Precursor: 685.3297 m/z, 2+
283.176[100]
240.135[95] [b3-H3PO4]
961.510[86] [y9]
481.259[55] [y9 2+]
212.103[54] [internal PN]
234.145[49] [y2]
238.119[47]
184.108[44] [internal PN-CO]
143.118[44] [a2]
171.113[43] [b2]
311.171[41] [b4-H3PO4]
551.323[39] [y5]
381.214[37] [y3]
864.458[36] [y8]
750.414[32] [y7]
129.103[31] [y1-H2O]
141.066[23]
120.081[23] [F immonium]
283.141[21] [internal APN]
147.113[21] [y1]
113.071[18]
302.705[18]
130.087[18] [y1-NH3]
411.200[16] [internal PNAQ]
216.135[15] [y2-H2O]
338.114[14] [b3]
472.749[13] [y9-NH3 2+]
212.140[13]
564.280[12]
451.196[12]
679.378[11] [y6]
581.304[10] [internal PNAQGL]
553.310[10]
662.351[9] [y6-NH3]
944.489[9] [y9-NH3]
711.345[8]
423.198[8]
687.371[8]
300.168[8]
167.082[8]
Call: VAS[Phospho]APNAQGLFSK
Conf.: very high
Chemical formula: C57H93N16O21P | Matched intensity: 75% | Backbone bonds with an ion: 10 of 12 | Protein match: Serine/threonine-protein kinase nrc-2 (nrc-2, O42626) | Position in protein: 145-157 | Taxon: Neurospora crassa | Neutral mass: 1368.645 Da | Order not shown by the fragments: V1-A2, G9-L10

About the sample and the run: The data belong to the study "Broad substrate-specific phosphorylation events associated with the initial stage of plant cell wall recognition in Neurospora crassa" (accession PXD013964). The sample comes from Neurospora crassa. Sample details: strain: FGSC 2489; genotype: wild type; medium: Vogel's salts, pre-grown on 2% sucrose; treatment: D-galacturonic acid + L-rhamnose; dose: 1 mM each; time: 2 minute; extract: IMAC phosphopeptide enrichment. Protein digestion was performed with trypsin. Measurements were performed with Q Exactive as the instrument.